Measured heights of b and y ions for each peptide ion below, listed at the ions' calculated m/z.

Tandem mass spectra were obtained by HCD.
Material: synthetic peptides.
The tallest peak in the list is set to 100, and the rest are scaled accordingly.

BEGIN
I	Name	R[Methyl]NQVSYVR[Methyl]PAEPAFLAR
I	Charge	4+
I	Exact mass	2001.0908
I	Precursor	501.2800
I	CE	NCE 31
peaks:
175.119 : 8 y1
207.116 : 7 b3^2
246.156 : 9 y2
253.658 : 3 y4^2
285.167 : 5 b2
300.167 : 4 b5^2
337.703 : 14 y6^2
359.240 : 19 y3
413.226 : 34 b3
506.309 : 41 y4
512.294 : 7 b4
516.291 : 3 b8^2
571.327 : 3 y10^2
577.346 : 17 y5
599.326 : 3 b5
600.336 : 6 b10^2
620.862 : 8 y11^2
664.857 : 100 b11^2
674.398 : 13 y6
702.393 : 20 y12^2
713.383 : 2 b12^2
745.909 : 42 y13^2
748.902 : 23 b13^2
762.389 : 2 b6
795.444 : 2 y14^2
822.436 : 5 b14^2
971.531 : 3 y9
END

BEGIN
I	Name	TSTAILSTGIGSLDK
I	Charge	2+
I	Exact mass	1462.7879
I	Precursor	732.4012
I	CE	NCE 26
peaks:
147.113 : 6 y1
189.087 : 7 b2
262.140 : 8 y2
290.135 : 5 b3
361.172 : 29 b4
375.224 : 2 y3
462.256 : 5 y4
474.256 : 25 b5
519.277 : 19 y5
552.319 : 3 y11^2
587.340 : 9 b6
632.361 : 5 y6
638.361 : 5 y13^2
674.372 : 2 b7
689.383 : 23 y7
790.430 : 24 y8
832.441 : 2 b9
877.463 : 87 y9
945.525 : 2 b10
990.547 : 100 y10
1103.631 : 37 y11
1174.668 : 18 y12
1275.715 : 9 y13
END

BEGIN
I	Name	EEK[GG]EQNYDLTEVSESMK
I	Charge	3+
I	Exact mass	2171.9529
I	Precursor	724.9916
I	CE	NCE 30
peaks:
147.113 : 21 y1
259.092 : 12 b2
278.153 : 9 y2
365.185 : 21 y3
494.228 : 13 y4
501.230 : 13 b3
575.736 : 8 b8^2
581.260 : 66 y5
630.273 : 6 b4
680.328 : 78 y6
758.332 : 10 b5
809.371 : 62 y7
910.419 : 100 y8
1023.503 : 39 y9
1138.530 : 39 y10
1150.465 : 15 b8
END

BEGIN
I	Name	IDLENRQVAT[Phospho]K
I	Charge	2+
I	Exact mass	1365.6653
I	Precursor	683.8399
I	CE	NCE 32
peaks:
147.113 : 42 y1
229.118 : 49 b2
328.127 : 8 y2
342.202 : 20 b3
435.227 : 20 b7^2
484.762 : 9 b8^2
569.784 : 26 y9^2
741.389 : 17 b6
869.448 : 39 b7
968.516 : 82 b8
1039.553 : 100 b9
1138.562 : 9 y9
END

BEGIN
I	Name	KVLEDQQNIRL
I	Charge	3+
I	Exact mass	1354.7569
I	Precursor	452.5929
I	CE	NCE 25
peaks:
132.102 : 7 y1
228.171 : 9 b2
235.652 : 1 b4^2
258.169 : 2 y4^2
288.203 : 36 y2
293.166 : 3 b5^2
322.198 : 4 y5^2
341.255 : 26 b3
357.195 : 9 b6^2
386.227 : 1 y6^2
401.287 : 38 y3
421.224 : 3 b7^2
443.741 : 1 y7^2
470.297 : 19 b4
478.246 : 4 b8^2
508.262 : 1 y8^2
515.330 : 100 y4
564.804 : 2 y9^2
585.324 : 35 b5
612.838 : 5 b10^2
643.389 : 44 y5
713.383 : 24 b6
771.447 : 1 y6
841.441 : 6 b7
955.484 : 2 b8
END

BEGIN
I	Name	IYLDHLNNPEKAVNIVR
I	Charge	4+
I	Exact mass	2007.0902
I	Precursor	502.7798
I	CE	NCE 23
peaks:
277.155 : 12 b2
342.542 : 2 y9^3
400.261 : 1 y7^2
435.229 : 1 b7^2
501.314 : 4 y4
501.951 : 7 y13^3
513.309 : 8 y9^2
540.294 : 9 y14^3
570.330 : 3 y10^2
577.988 : 100 y15^3
600.383 : 2 y5
627.352 : 7 y11^2
632.343 : 89 y16^3
642.325 : 2 b5
671.420 : 3 y6
683.894 : 2 y12^2
752.423 : 1 y13^2
799.515 : 2 y7
809.937 : 3 y14^2
END

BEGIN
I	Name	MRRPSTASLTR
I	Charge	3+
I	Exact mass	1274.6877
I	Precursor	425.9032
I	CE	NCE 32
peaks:
175.119 : 65 y1
222.629 : 30 b3^2
238.645 : 3 y4^2
271.155 : 1 b4^2
276.167 : 24 y2
288.149 : 5 b2
314.671 : 5 b5^2
365.195 : 5 b6^2
389.251 : 30 y3
400.713 : 6 b7^2
416.730 : 4 y8^2
444.229 : 57 b8^2
476.283 : 100 y4
494.780 : 23 y9^2
500.771 : 37 b9^2
547.320 : 66 y5
551.295 : 23 b10^2
648.367 : 18 y6
735.400 : 9 y7
832.452 : 19 y8
END